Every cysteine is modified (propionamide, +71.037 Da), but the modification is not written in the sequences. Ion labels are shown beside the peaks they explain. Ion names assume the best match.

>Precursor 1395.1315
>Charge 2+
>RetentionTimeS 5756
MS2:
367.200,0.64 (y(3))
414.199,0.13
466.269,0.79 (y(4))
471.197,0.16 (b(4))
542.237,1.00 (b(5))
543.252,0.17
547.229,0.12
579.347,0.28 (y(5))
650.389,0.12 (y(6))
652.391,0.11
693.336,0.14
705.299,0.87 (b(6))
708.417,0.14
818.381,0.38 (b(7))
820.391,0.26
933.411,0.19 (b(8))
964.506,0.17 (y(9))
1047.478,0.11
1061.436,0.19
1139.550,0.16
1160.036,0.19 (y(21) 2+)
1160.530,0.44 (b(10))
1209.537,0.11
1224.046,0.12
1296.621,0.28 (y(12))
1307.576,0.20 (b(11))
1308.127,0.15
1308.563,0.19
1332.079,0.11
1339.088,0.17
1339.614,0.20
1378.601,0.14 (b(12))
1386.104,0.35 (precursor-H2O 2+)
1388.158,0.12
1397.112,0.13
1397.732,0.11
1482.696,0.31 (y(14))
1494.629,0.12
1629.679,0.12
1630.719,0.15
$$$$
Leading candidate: [+42.0106]-AGWNAYIDNLM[+15.9949]ADGTCQDAAIVGYK
Chance of being right: 99%
Mods: acetylation on the N-terminus and oxidation on M11 | Precursor error: +0.4 ppm | Matched intensity: 66% | Backbone bonds with an ion: 14 of 24 | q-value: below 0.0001 | Protein: Profilin-1 (PFN1, P07737) | Location: 2-26 | Species: Homo sapiens | Neutral mass: 2788.248 Da

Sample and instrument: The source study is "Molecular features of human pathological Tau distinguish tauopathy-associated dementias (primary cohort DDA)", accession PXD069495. Species of origin: Homo sapiens. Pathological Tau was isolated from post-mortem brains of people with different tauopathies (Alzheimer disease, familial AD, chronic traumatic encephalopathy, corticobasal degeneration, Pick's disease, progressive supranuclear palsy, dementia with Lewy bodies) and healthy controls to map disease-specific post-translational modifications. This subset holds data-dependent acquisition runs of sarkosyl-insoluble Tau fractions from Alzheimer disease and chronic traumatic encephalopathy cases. The sample: material: cerebral cortex; clinical group: Alzheimer disease; extract: sarkosyl-insoluble fraction. Digestion enzyme: trypsin. The peptides were measured on timsTOF Pro.